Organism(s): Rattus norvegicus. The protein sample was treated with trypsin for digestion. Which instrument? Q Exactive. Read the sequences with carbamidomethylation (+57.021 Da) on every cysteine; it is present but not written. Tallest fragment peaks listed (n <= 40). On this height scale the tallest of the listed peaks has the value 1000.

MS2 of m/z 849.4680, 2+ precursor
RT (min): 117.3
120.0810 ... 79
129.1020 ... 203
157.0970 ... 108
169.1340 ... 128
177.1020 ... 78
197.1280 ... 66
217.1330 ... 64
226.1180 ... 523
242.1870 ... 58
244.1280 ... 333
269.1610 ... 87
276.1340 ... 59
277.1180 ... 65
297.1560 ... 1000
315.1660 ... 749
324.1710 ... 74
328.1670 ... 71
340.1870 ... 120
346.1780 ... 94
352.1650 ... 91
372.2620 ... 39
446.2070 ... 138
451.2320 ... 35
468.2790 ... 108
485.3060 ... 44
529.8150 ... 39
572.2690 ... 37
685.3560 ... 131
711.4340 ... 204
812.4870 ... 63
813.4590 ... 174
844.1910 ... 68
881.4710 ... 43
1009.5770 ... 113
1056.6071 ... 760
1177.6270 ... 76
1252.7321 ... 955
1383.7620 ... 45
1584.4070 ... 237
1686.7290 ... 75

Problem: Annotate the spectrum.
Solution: y3 (372.2620); y6 (711.4340); y7 (812.4870); y9 (1056.6071); y11 (1252.7321); y12 (1383.7620); b1 (157.0970); b2 (244.1280); b3 (315.1660); b4 (446.2070); b2-H2O (226.1180); b3-H2O (297.1560); a1 (129.1020); internal PV-CO (169.1340); internal PV (197.1280); internal LK (242.1870); internal MPV (328.1670); internal PEL (340.1870); internal PFT (346.1780); internal PELK (468.2790); internal PFTPE (572.2690); internal PFTPEL (685.3560); immonium F (120.0810)

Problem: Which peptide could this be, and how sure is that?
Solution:
1. (carb)-LSAMPVPFTPELKPK (90%)

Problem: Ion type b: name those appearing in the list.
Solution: b1, b2, b3 and b4.

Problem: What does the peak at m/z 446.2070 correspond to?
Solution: The m/z 446.2070 peak is b4, meaning the first 4 residues (LSAM), charge 1+.

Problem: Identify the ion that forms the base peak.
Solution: The peak at m/z 297.1560 is assigned to b3-H2O, which represents the first 3 residues (LSA), charge 1+ after loss of water.

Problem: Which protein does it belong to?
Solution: High mobility group nucleosome-binding domain-containing protein 5 (Hmgn5, B4F777), residues 21 to 35 (other genes whose proteins hold it: 2).